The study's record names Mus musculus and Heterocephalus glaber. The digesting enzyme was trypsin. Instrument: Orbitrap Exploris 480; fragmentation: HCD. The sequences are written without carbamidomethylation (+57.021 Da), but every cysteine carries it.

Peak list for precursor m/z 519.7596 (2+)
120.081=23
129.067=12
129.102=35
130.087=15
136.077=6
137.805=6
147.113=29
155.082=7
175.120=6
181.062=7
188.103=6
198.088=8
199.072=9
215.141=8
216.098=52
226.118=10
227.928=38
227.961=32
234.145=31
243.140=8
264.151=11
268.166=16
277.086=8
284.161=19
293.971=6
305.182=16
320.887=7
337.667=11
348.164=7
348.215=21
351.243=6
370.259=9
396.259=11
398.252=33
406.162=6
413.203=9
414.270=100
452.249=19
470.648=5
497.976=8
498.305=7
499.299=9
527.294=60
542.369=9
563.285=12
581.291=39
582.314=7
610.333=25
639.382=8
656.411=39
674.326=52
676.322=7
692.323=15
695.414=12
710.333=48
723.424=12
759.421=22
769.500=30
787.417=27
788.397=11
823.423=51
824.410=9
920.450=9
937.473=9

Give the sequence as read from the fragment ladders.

Precursor: m/z 519.7596; charge: 2+; neutral mass: 1037.505 Da.

y series, read from the C-terminus, starting from water plus a proton (19.018):
y1 147.113: +128.095 = K
y2 234.145: +87.032 = S
y3 305.182: +71.037 = A
y4 452.249: +147.067 = F
y5 581.291: +129.042 = E
y6 710.333: +129.042 = E
y7 823.423: +113.090 = L/I
y8 937.473: +114.050 = N
The gap from the last y ion to the whole peptide (MH+) is 101.04, which corresponds to T

The match is the peptide TNLEEFASK. Its calculated mass is 1037.503 Da. The masses do not tell L from I, so that choice is not read from the ladders.

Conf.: secure, 99%
Fragment assignments:
imm F	120.081
y1-H2O	129.102
y1-NH3	130.087
y1	147.113
a2	188.103
b2-H2O	198.088
b2-NH3	199.072
b2	216.098
y2	234.145
y3	305.182
int EEF	406.162
y4	452.249
y5-H2O	563.285
y5	581.291
y6-H2O	692.323
y6	710.333
y7	823.423
y8-NH3	920.450
y8	937.473
Likely co-fragmented peptide: RQLEM(ox)ILNKPGLK/3 at m/z 519.31, with b3 398.252, y4 414.270, b4 527.294, y5 542.369, y6 656.411, b5 674.326, b6 787.417